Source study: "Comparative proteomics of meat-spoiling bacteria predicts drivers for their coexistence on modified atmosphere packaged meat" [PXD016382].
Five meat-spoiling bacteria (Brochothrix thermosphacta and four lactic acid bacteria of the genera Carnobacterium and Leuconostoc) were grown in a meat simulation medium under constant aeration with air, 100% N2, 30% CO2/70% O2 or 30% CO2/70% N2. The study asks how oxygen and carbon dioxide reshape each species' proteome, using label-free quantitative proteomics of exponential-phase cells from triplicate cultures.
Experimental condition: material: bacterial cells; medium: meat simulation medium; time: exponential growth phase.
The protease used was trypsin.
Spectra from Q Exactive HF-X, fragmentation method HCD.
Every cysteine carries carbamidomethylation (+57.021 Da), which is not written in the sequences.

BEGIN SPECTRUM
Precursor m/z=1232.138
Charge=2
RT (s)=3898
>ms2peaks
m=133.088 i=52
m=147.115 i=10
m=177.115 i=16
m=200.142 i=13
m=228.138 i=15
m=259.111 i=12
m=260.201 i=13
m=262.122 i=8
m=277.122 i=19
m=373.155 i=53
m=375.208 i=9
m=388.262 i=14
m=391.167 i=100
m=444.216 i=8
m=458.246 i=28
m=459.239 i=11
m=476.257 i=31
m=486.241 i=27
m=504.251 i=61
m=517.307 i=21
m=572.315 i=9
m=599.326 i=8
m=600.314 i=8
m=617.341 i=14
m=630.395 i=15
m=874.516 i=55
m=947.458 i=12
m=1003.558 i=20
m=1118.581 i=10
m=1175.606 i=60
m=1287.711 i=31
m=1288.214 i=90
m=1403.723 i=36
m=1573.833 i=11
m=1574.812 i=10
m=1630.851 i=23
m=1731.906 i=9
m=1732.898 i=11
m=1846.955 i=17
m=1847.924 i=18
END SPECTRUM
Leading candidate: EFNIIDTGGIDIGDEPFLEQIK, 0.99
Monoisotopic mass: 2462.2217 Da
Share of listed intensity explained: 72%
Backbone bonds with an ion: 18 of 21
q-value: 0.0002
Order taken from the database: E1-F2, D11-I12, P16-F17
Fragment ions:
mz,ion
147.115,y1
260.201,y2
388.262,y3
517.307,y4
630.395,y5
874.516,y7
1003.558,y8
1118.581,y9
1175.606,y10
1403.723,y12
1573.833,y14
1630.851,y15
1731.906,y16
1846.955,y17
277.122,b2
391.167,b3
504.251,b4
617.341,b5
947.458,b9
259.111,b2-H2O
373.155,b3-H2O
486.241,b4-H2O
599.326,b5-H2O
600.314,b5-NH3
476.257,a4
200.142,int NI-CO
228.138,int NI
262.122,int FN
375.208,int FNI
1732.898,y16 isotope